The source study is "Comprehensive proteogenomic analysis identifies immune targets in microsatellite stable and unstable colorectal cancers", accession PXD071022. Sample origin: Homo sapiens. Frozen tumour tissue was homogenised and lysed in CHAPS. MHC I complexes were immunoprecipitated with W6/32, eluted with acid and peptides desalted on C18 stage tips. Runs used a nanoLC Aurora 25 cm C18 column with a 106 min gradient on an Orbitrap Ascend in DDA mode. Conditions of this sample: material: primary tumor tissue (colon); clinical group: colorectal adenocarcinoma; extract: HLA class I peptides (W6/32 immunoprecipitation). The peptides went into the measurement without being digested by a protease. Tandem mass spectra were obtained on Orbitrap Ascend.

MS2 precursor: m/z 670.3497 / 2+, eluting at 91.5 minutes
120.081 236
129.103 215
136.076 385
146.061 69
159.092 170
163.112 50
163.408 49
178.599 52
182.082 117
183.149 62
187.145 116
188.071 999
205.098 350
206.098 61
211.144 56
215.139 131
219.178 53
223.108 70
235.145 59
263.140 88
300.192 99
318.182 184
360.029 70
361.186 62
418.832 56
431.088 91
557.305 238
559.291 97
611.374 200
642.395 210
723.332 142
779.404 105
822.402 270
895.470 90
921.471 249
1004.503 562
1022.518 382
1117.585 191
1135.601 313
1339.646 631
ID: KTYSNEVVTLW
Probability correct: 0.99
Chemical formula: C62H94N14O19 | Precursor error: +2.1 ppm | Share of listed intensity explained: 46% | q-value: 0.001 | Order taken from the database: K1-E6
Ions assigned:
ion	m/z
immonium Y	136.076
immonium W	159.092
internal TL-CO	187.145
y1+	205.098
internal TL	215.139
internal VVT	300.192
y2+	318.182
b6+	723.332
b7+	822.402
b8+	921.471
b9-H2O+	1004.503
b9+	1022.518
b10-H2O+	1117.585
b10+	1135.601